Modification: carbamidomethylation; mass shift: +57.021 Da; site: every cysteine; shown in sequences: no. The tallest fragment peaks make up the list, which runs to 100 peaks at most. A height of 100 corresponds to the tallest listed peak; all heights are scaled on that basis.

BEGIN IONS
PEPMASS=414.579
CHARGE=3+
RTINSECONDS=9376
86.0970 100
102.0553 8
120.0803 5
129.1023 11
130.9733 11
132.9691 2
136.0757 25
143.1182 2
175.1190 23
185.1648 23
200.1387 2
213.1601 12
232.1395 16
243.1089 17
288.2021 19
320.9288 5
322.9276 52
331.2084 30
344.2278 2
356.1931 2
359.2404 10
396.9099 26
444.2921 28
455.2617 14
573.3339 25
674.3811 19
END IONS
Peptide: VLNQITELVGR
Chance of being right: 0.99
Modified residues: none; Elemental formula: C54H96N16O17; Cleavages seen: 8 of 10; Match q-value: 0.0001
Interpreted peaks: 86.0970: imm(L/I); 102.0553: imm(E); 175.1190: y1; 185.1648: a2; 213.1601: b2; 232.1395: y2; 243.1089: int(NQ); 331.2084: y3; 356.1931: int(LNQ); 444.2921: y4; 455.2617: b4; 573.3339: y5; 674.3811: y6

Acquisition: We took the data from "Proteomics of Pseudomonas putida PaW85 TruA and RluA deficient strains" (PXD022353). The sample comes from Pseudomonas putida KT2440. Conditions of this sample: strain: PaW85 (KT2440 isogenic); material: whole cells; genotype: truA deletion; medium: M9 glucose + casamino acids; time: mid-log phase. Peptides were generated by digestion with trypsin. The spectra were recorded on LTQ Orbitrap XL.